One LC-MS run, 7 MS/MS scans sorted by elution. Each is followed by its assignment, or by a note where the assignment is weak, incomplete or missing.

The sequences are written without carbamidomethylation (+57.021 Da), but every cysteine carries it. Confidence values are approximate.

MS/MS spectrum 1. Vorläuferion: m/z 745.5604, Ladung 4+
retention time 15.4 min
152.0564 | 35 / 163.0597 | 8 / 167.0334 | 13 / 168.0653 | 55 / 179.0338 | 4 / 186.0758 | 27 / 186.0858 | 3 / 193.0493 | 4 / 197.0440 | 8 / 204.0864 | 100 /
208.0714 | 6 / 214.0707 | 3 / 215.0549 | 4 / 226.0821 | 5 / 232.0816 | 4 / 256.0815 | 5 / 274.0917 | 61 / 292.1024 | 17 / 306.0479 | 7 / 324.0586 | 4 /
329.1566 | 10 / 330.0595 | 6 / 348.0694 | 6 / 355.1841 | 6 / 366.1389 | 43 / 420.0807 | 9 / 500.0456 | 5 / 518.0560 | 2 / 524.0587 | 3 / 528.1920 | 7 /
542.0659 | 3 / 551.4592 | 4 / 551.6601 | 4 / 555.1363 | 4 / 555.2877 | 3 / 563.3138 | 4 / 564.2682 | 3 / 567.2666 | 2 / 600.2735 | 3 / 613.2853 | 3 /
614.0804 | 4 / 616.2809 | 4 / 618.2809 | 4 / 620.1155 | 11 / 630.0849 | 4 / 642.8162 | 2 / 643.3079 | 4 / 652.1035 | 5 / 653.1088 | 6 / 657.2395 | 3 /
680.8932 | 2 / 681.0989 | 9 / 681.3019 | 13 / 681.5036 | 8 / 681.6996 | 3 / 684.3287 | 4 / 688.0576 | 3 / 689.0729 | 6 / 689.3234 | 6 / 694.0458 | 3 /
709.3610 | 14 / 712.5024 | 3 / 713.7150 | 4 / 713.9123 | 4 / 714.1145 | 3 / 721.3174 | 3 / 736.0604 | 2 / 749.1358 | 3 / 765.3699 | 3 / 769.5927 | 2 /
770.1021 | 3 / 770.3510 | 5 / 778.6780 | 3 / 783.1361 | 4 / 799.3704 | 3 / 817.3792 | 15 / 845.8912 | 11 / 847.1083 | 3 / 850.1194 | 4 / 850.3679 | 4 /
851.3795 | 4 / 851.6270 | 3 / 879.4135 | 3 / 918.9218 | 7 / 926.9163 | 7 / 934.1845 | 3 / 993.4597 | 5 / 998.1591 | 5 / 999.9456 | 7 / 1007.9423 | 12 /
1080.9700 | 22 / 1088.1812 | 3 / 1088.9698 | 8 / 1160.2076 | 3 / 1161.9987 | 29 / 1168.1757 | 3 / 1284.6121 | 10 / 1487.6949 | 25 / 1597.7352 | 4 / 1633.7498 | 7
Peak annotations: 563.3138 (y5), 765.3699 (y7 +SD), 879.4135 (y8 +N), 993.4597 (y9 +N), 817.3792 (b7-H2O), 168.0653 (ox HexNAc-2H2O), 186.0758 (ox HexNAc-H2O), 204.0864 (ox HexNAc), 274.0917 (ox NeuAc-H2O), 292.1024 (ox NeuAc), 366.1389 (ox HexHexNAc), 528.1920 (ox Hex2HexNAc), 564.2682 (Y2+++), 618.2809 (Y3+++), 642.8162 (Y0++), 657.2395 (ox HexHexNAcNeuAc), 845.8912 (Y2++), 918.9218 (Y2+Fuc++), 926.9163 (Y3++), 1007.9423 (Y4++), 1088.9698 (Y5++), 1284.6121 (Y0), 1487.6949 (Y1), 1633.7498 (Y1+Fuc)
Top hit: YKN[Glycan:HexNAc3Hex4Fuc1NeuAc1]NSDISSTR
Confidence: 90%
Other possibilities: none
Modified residues: an N-glycan of composition HexNAc3Hex4Fuc1NeuAc1 on N3; Cleavages seen: 4 of 10; Measured neutral mass: 2978.212 Da

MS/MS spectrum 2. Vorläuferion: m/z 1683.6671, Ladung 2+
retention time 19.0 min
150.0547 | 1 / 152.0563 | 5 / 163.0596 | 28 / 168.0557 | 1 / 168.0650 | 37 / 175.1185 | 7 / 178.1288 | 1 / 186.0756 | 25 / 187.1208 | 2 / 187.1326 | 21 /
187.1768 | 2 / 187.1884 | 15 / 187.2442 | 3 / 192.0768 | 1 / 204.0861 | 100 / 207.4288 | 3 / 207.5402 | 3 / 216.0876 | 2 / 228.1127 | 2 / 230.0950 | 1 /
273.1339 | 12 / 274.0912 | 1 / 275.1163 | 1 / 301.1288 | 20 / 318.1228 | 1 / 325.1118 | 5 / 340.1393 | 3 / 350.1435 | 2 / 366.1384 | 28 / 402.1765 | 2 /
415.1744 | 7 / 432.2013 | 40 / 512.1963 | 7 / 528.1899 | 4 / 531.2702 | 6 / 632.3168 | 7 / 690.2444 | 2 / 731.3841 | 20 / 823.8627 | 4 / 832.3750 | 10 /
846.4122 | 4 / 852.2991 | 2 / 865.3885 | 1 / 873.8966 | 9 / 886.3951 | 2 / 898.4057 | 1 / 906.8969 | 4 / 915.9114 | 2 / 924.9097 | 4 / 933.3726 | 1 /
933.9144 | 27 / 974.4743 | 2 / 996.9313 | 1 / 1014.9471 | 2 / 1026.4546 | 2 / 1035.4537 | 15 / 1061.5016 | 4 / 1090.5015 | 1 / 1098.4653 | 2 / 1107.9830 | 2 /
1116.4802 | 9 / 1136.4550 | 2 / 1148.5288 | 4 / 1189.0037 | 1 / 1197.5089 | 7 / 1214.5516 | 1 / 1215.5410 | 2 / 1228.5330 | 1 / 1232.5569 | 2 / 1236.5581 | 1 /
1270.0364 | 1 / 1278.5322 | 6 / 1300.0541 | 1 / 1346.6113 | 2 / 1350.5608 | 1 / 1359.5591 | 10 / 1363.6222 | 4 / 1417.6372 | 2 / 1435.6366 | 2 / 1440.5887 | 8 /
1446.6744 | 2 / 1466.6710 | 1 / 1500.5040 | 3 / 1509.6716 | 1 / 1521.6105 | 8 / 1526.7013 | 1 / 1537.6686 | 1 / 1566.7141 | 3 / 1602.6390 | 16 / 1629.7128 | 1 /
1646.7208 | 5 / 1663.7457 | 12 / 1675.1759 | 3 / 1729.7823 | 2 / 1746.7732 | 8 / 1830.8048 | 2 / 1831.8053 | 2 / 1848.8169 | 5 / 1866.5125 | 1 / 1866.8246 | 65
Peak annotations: 175.1185 (y1 +R), 432.2013 (y3 +PC), 531.2702 (y4 +V), 632.3168 (y5 +T), 731.3841 (y6 +V), 846.4122 (y7 +D), 974.4743 (y8 +Q), 1061.5016 (y9 +S), 1148.5288 (y10 +S), 1363.6222 (y12 +TN), 301.1288 (b2 +HY), 402.1765 (b3 +T), 933.3726 (b8), 1232.5569 (b11 +VTV), 318.1228 (y2-NH3), 415.1744 (y3-NH3), 1509.6716 (y13-NH3), 1214.5516 (b11-H2O), 273.1339 (a2), 168.0650 (ox HexNAc-2H2O), 186.0756 (ox HexNAc-H2O), 204.0861 (ox HexNAc), 366.1384 (ox HexHexNAc), 528.1899 (ox Hex2HexNAc), 832.3750 (Y0++), 933.9144 (Y1++), 1035.4537 (Y2++), 1197.5089 (Y4++), 1278.5322 (Y5++), 1663.7457 (Y0), 1866.8246 (Y1)
Top hit: HYTNSSQDVTVPCR carrying about 1703 Da of N-glycan of unsettled composition
Confidence: 90%
Other possibilities: none
Measured neutral mass: 3365.320 Da

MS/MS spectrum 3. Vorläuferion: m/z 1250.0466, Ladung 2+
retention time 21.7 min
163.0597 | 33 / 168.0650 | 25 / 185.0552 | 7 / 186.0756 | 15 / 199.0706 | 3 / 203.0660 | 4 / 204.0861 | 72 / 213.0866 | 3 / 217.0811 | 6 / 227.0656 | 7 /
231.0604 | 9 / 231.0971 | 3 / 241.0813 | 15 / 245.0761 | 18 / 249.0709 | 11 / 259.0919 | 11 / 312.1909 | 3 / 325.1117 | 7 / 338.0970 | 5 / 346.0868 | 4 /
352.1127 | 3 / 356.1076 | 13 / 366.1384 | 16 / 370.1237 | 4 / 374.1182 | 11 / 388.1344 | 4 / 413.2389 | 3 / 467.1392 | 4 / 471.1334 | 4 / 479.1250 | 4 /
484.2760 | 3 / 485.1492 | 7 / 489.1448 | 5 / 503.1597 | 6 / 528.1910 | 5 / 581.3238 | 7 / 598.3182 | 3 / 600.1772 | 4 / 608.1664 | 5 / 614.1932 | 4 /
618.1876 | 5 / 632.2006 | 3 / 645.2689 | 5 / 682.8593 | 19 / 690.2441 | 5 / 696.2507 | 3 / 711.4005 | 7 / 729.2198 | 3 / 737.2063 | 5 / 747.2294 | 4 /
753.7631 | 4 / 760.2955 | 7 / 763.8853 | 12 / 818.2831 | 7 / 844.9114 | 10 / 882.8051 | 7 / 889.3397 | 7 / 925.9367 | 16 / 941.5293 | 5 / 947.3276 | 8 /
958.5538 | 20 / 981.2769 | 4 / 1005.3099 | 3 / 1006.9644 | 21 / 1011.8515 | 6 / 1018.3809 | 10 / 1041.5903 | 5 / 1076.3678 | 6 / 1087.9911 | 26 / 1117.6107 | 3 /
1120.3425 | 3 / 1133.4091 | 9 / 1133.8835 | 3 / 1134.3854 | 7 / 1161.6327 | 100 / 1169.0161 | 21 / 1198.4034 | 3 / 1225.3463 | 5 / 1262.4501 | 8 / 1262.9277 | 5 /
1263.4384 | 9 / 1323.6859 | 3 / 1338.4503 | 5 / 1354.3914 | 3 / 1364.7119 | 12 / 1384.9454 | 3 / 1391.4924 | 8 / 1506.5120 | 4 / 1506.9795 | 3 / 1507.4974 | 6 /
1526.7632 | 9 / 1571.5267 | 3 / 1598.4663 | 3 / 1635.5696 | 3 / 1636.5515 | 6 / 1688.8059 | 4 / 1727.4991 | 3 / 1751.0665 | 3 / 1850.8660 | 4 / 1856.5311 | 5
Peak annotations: 312.1909 (b3 +TPL), 413.2389 (b4 +T), 484.2760 (b5 +A), 598.3182 (b6 +N), 711.4005 (b7 +I), 168.0650 (ox HexNAc-2H2O), 186.0756 (ox HexNAc-H2O), 204.0861 (ox HexNAc), 366.1384 (ox HexHexNAc), 528.1910 (ox Hex2HexNAc), 581.3238 (Y1++), 682.8593 (Y2++), 763.8853 (Y3++), 844.9114 (Y4++), 925.9367 (Y5++), 958.5538 (Y0), 1161.6327 (Y1), 1364.7119 (Y2), 1526.7632 (Y3), 1688.8059 (Y4), 1850.8660 (Y5)
Top hit: TPLTAN[Glycan:HexNAc2Hex7]ITK
Confidence: 90%
Other possibilities: none
Modified residues: an N-glycan of composition HexNAc2Hex7 on N6; Cleavages seen: 5 of 8; Measured neutral mass: 2498.079 Da

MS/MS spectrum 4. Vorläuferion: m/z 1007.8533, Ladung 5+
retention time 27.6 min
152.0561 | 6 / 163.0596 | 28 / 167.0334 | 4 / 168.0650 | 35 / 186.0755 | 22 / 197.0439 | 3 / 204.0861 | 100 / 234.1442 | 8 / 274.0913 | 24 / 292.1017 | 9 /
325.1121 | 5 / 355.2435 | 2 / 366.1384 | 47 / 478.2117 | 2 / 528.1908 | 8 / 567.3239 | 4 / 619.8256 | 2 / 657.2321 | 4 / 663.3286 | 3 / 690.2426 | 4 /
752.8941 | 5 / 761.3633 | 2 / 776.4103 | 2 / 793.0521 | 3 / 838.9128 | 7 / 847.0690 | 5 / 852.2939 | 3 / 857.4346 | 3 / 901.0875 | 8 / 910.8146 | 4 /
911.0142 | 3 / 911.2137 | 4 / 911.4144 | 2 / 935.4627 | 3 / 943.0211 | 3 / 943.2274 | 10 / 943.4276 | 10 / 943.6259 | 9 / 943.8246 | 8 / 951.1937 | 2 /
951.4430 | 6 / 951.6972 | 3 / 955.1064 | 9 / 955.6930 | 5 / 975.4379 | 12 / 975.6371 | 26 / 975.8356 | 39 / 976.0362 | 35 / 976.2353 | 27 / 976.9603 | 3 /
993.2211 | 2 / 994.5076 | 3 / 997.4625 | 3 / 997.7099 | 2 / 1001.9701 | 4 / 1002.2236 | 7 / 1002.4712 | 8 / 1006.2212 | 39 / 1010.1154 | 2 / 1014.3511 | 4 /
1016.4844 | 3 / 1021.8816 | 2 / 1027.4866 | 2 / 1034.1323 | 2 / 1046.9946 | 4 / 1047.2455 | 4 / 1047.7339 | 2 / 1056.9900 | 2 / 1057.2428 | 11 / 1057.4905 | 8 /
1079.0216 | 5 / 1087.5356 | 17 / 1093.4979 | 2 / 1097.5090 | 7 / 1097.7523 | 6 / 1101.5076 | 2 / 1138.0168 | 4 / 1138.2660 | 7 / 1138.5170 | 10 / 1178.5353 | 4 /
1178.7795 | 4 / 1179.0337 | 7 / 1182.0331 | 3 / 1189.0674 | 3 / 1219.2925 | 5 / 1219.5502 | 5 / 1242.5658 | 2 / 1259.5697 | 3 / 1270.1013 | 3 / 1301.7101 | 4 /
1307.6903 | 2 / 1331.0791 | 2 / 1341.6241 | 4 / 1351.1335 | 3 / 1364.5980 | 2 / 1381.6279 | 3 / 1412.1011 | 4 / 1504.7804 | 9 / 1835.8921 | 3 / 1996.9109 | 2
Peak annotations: 234.1442 (y2 +SK), 478.2117 (y4 +ED), 663.3286 (y6 +GK), 776.4103 (y7 +L), 994.5076 (y9 +AF), 355.2435 (b3 +VVR), 567.3239 (b5 +PD), 619.8256 (b11++), 838.9128 (b15++), 951.4430 (b17-NH3++), 168.0650 (ox HexNAc-2H2O), 186.0755 (ox HexNAc-H2O), 204.0861 (ox HexNAc), 366.1384 (ox HexHexNAc), 528.1908 (ox Hex2HexNAc), 943.0211 (Y5^5), 1006.2212 (Y1++++), 1056.9900 (Y2++++), 1097.5090 (Y3++++), 1138.0168 (Y4++++), 1178.5353 (Y5++++), 943.2274 (Y5^5 M+1), 943.4276 (Y5^5 M+2), 943.6259 (Y5^5 M+3), 1057.2428 (Y2++++ M+1), 1057.4905 (Y2++++ M+2), 1097.7523 (Y3++++ M+1), 1138.2660 (Y4++++ M+1), 1138.5170 (Y4++++ M+2), 1178.7795 (Y5++++ M+1), 1179.0337 (Y5++++ M+2)
Top hit: VVRPDSELGERPPEDNQSFQYDHEAFLGKEDSK plus an N-glycan near 1216 Da; its composition is open
Confidence: 90%
Other possibilities: none
Measured neutral mass: 5034.230 Da

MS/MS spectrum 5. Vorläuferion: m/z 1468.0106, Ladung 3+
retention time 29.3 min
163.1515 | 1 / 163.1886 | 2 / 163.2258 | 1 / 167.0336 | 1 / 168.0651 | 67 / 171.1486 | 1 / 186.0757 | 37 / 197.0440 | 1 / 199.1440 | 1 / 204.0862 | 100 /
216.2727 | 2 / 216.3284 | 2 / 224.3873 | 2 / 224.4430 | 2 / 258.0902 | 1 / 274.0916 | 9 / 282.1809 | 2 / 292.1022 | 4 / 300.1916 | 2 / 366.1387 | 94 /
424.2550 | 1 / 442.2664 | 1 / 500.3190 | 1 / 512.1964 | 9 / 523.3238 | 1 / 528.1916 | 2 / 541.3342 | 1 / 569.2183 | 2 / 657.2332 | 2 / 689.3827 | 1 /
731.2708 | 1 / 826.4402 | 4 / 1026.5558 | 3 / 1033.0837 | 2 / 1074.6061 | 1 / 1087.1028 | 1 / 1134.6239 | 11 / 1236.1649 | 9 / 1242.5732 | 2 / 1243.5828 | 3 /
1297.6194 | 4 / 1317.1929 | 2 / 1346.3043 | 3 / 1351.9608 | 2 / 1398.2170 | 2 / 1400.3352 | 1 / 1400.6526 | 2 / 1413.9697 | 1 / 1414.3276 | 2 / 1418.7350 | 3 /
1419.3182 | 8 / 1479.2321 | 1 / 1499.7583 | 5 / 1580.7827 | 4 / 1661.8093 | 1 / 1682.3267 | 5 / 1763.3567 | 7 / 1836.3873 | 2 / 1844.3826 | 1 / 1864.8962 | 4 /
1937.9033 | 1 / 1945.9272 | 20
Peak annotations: 689.3827 (y6), 826.4402 (y7 +H), 1026.5558 (y9 +SI), 199.1440 (b2 +VV), 300.1916 (b3 +T), 541.3342 (b6 +VAA), 282.1809 (b3-H2O), 523.3238 (b6-H2O), 171.1486 (a2), 168.0651 (ox HexNAc-2H2O), 186.0757 (ox HexNAc-H2O), 204.0862 (ox HexNAc), 366.1387 (ox HexHexNAc), 512.1964 (ox HexHexNAcFuc), 528.1916 (ox Hex2HexNAc), 1033.0837 (Y0++), 1134.6239 (Y1++), 1236.1649 (Y2++), 1317.1929 (Y3++), 1398.2170 (Y4++), 1479.2321 (Y5++)
Top hit: VVTVAALGTNISIHKDEIGK, glycosylated (about 2337 Da of glycan, composition uncertain)
Confidence: 90%
Other possibilities: none
Measured neutral mass: 4401.010 Da

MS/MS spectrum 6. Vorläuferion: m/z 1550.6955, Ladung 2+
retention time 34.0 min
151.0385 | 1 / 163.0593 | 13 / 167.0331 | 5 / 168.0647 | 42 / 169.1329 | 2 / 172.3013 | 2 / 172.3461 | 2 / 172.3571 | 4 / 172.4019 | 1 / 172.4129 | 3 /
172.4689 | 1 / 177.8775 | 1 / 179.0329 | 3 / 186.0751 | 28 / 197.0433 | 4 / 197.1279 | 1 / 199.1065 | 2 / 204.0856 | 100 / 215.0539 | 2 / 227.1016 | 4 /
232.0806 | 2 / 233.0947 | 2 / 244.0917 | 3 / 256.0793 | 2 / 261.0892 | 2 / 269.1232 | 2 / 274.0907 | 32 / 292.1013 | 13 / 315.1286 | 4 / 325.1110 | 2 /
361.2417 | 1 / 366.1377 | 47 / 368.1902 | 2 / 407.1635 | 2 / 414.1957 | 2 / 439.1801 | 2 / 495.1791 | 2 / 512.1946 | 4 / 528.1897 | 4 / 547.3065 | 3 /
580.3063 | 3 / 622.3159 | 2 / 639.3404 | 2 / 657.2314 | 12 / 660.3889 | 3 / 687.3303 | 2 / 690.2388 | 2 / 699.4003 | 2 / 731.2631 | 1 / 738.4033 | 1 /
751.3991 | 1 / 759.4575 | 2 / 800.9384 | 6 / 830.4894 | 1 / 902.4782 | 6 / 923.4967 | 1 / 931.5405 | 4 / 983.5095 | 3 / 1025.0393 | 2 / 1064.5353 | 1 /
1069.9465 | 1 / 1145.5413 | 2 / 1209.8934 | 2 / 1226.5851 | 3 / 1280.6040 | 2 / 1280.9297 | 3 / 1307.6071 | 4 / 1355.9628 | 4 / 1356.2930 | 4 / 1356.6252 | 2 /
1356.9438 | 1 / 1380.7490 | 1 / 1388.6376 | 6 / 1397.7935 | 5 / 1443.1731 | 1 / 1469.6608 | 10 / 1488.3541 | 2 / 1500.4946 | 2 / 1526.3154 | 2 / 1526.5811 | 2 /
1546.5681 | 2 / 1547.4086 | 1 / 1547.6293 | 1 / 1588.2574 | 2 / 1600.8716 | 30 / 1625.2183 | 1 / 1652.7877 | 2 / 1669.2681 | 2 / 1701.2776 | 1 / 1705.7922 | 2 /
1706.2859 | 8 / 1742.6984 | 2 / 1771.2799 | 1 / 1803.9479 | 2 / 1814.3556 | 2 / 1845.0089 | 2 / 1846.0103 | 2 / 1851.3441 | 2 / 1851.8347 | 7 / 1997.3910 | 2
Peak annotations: 361.2417 (y3 +TLK), 547.3065 (y5 +GE), 660.3889 (y6 +L), 759.4575 (y7 +V), 830.4894 (y8 +A), 931.5405 (y9 +T), 197.1279 (b2 +VP), 368.1902 (b4 +GN), 639.3404 (b7 +VTA), 738.4033 (b8 +V), 622.3159 (b7-NH3), 169.1329 (a2), 168.0647 (ox HexNAc-2H2O), 186.0751 (ox HexNAc-H2O), 204.0856 (ox HexNAc), 366.1377 (ox HexHexNAc), 528.1897 (ox Hex2HexNAc), 699.4003 (Y0++), 800.9384 (Y1++), 902.4782 (Y2++), 983.5095 (Y3++), 1064.5353 (Y4++), 1145.5413 (Y5++), 1397.7935 (Y0), 1600.8716 (Y1), 1803.9479 (Y2), 269.1232 (int PGN)
Top hit: VPGNVTAVLGETLK with an N-glycan of about 1703 Da, composition not settled
Confidence: 90%
Other possibilities: none
Measured neutral mass: 3099.376 Da

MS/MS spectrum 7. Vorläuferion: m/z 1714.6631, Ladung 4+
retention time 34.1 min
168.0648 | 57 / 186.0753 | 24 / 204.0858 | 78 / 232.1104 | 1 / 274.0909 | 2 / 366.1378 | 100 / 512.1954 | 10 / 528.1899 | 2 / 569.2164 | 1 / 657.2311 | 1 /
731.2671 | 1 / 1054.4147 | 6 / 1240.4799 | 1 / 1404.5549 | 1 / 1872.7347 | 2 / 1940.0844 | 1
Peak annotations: nothing assigned
Top hit: unassigned
Measured neutral mass: 6854.623 Da

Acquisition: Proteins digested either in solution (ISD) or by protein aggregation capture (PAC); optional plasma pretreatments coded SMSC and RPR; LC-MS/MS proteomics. Proteins were subjected to digestion with trypsin. Ion dissociation was performed by HCD.